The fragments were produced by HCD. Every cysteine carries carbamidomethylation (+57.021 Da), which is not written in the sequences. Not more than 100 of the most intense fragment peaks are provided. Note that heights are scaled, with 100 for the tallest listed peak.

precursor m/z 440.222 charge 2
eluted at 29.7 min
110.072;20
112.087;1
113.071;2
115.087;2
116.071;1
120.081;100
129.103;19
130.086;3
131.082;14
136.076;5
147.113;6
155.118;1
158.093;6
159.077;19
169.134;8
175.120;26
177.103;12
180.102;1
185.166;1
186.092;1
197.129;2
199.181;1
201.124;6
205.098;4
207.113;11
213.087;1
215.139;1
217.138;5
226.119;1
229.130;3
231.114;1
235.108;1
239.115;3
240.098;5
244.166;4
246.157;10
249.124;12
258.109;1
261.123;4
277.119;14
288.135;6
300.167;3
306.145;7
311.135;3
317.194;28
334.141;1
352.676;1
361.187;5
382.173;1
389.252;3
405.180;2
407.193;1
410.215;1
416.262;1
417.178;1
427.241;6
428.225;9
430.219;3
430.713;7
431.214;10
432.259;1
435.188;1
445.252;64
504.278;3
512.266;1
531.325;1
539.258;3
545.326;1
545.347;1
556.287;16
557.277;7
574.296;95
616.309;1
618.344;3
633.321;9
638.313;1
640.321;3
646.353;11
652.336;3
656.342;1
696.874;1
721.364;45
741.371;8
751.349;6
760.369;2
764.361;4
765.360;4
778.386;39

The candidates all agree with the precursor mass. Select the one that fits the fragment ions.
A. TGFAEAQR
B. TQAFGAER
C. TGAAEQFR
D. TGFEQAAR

Final answer: D, TGFEQAAR. The number of matched b and y ions is 7 for A, 2 for B, 5 for C and 11 for D.

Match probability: 0.99
Matched peaks:
- y1, 175.120
- y2, 246.157
- y3, 317.194
- y4, 445.252
- y5, 574.296
- y6, 721.364
- y6^2+, 361.187
- y7, 778.386
- b2, 159.077
- b3, 306.145
- b4, 435.188
- y1-17, 158.093
- y2-17, 229.130
- y3-17, 300.167
- y4-18, 427.241
- y4-17, 428.225
- y5-18, 556.287
- y6-17^2+, 352.676
- y7-18, 760.369
- b3-18, 288.135
- b4-18, 417.178
- a2, 131.082
- a4, 407.193
- p-18^2+, 431.214
- internal GF-28, 177.103
- internal GF, 205.098
- internal EQ-18, 240.098
- internal FE-28, 249.124
- internal EQ, 258.109
- internal FE, 277.119
- internal GFE, 334.141
- internal FEQ, 405.180
- immonium R-17, 112.087
- immonium F, 120.081